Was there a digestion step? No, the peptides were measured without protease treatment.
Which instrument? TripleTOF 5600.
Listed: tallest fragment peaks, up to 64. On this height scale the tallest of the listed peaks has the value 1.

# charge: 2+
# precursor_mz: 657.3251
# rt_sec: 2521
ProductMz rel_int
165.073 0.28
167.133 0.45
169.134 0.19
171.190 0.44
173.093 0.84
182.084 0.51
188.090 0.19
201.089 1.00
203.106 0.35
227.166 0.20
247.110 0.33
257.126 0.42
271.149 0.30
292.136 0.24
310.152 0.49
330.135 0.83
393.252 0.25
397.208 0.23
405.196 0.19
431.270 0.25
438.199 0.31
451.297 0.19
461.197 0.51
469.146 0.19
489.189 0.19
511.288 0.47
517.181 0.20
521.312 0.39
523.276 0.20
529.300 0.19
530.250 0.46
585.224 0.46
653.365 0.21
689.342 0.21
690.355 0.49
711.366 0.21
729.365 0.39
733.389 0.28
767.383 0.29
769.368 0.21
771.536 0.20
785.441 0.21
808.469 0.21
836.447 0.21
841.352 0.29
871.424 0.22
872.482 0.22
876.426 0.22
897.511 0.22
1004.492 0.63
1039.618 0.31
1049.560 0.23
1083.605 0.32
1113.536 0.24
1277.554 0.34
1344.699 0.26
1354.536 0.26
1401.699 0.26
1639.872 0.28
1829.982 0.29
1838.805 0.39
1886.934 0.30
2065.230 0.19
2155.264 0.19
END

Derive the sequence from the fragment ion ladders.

The neutral mass is 1312.636 Da for the 2+ precursor at m/z 657.3251.

y-ion ladder, read starting at the C-terminus, from H2O plus a proton (19.018):
y1 182.084: +163.066 = Y
y3 438.199: +256.115 = a mass that would fit Q + Q
y? 871.424: +433.225 = a gap (residues unknown)
y? 1113.536: +242.112 = tentatively E + L/I, or N + Q, order unknown
Delta (MH+ - last y): 200.11 = tentatively L/I + S, or T + V, order unknown

We read the b series from the N-terminus, starting from a proton (1.007):
b2 201.089: +200.082 = tentatively A + E, or C + P, order unknown
b3 330.135: +129.046 = E
b5 530.250: +200.115 = tentatively L/I + S, or T + V, order unknown
b7 729.365: +199.115 = tentatively A + K, or A + Q, order unknown
b9 1004.492: +275.127 = tentatively F + Q, or K + M(+15.99), order unknown
Remaining mass between the last b ion and MH+ - H2O: 291.14 = tentatively K + Y, or Q + Y, order unknown

Between the cleavages of b 330.135 and y 871.424, by the precursor mass: 113.09 = L/I
Between the cleavages of b 530.250 and y 871.424, by the precursor mass: 87.02 = S
Between the cleavages of b 729.365 and y 438.199, by the precursor mass: 147.09 = F
Between the cleavages of b 1004.492 and y 438.199, by the precursor mass: 128.04 = Q
Between the cleavages of b 1004.492 and y 182.084, by the precursor mass: 128.07 = Q

Together the steps give [200.082]ELS[199.115]FQQY, with each open stretch written as its mass. Mass does not tell L from I, so L stands for either.

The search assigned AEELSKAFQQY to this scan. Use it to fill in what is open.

AE accounts for the 200.082 gap (calc. 200.080).
KA accounts for the 199.115 gap (calc. 199.132).
Whole peptide: calculated 1312.630 Da, measured 1312.636.

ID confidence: firm
Fragment annotation: a2 = 173.09, y1 = 182.08, b2 = 201.09, b3 = 330.14, y3 = 438.20, b5 = 530.25, b7-H2O = 711.37, b7 = 729.37, y6-NH3 = 767.38, y7 = 871.42, b9 = 1004.49, y9 = 1113.54